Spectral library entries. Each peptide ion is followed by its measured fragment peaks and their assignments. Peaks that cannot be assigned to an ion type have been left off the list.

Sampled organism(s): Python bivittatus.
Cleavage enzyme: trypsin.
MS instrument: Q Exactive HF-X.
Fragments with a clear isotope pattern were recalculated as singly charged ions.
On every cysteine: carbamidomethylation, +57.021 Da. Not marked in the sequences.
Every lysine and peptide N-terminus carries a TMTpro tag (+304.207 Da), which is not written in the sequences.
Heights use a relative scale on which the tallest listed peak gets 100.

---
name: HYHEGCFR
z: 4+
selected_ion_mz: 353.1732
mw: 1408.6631
data:
  - [110.0717, 100, "imm H"]
  - [112.0874, 3, "imm R-NH3"]
  - [120.0811, 20, "imm F"]
  - [136.0758, 13, "imm Y"]
  - [158.0925, 8, "y1-NH3"]
  - [175.1191, 21, "y1"]
  - [221.6404, 6, "b1^2+"]
  - [273.1347, 13, "int(YH-CO)"]
  - [301.1295, 17, "int(YH)"]
  - [305.1610, 8, "y2-NH3"]
  - [305.2144, 12, "whole tag"]
  - [322.1876, 29, "y2"]
  - [414.2787, 9, "a1"]
  - [442.2736, 30, "b1"]
  - [465.1908, 7, "y3-NH3"]
  - [482.2182, 12, "y3"]
  - [539.2401, 20, "y4"]
  - [577.3420, 10, "a2"]
  - [605.3369, 25, "b2"]
  - [650.2717, 9, "y5-H2O"]
  - [668.2823, 16, "y5"]
  - [714.4005, 28, "a3"]
  - [742.3953, 8, "b3"]
  - [805.3411, 9, "y6"]
  - [871.4387, 4, "b4"]
  - [928.4594, 7, "b5"]
Certainty: 99%

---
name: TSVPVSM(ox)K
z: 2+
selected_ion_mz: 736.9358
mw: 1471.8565
data:
  - [305.2144, 19, "whole tag"]
  - [406.2622, 24, "b1"]
  - [451.3201, 26, "y1"]
  - [475.2841, 10, "b2-H2O"]
  - [493.2943, 45, "b2"]
  - [534.3573, 13, "y2-CH4SO"]
  - [564.3681, 38, "a3"]
  - [574.3522, 20, "b3-H2O"]
  - [592.3629, 81, "b3"]
  - [621.3895, 27, "y3-CH4SO"]
  - [685.3875, 14, "y3"]
  - [760.4896, 6, "a5"]
  - [788.4839, 20, "b5"]
  - [817.5106, 96, "y5-CH4SO"]
  - [875.5156, 8, "b6"]
  - [881.5089, 41, "y5"]
  - [916.5795, 6, "y6-CH4SO"]
  - [1003.6108, 10, "y7-CH4SO"]
  - [1472.8560, 100, "precursor"]
Certainty: 99%

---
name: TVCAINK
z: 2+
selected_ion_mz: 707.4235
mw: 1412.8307
data:
  - [305.2144, 80, "whole tag"]
  - [406.2624, 52, "b1"]
  - [451.3202, 100, "y1"]
  - [505.3311, 29, "b2"]
  - [565.3632, 58, "y2"]
  - [665.3605, 31, "b3"]
  - [678.4478, 24, "y3"]
  - [736.3989, 23, "b4"]
  - [849.4849, 14, "b5"]
Certainty: 99%

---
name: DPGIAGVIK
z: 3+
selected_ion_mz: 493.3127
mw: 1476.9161
data:
  - [157.0972, 2, "int(GV)"]
  - [228.1342, 4, "int(AGV)"]
  - [305.2141, 5, "whole tag"]
  - [420.2413, 46, "b1"]
  - [451.3199, 78, "y1"]
  - [517.2938, 3, "b2"]
  - [546.3205, 3, "a3"]
  - [556.3054, 2, "b3-H2O"]
  - [564.4041, 71, "y2"]
  - [574.3157, 100, "b3"]
  - [659.4045, 16, "a4"]
  - [663.4718, 4, "y3"]
  - [669.3879, 2, "b4-H2O"]
  - [687.3993, 54, "b4"]
  - [720.4936, 12, "y4"]
  - [758.4360, 21, "b5"]
  - [791.5309, 4, "y5"]
  - [815.4581, 53, "b6"]
  - [886.5311, 2, "a7"]
  - [914.5260, 5, "b7"]
Certainty: 99%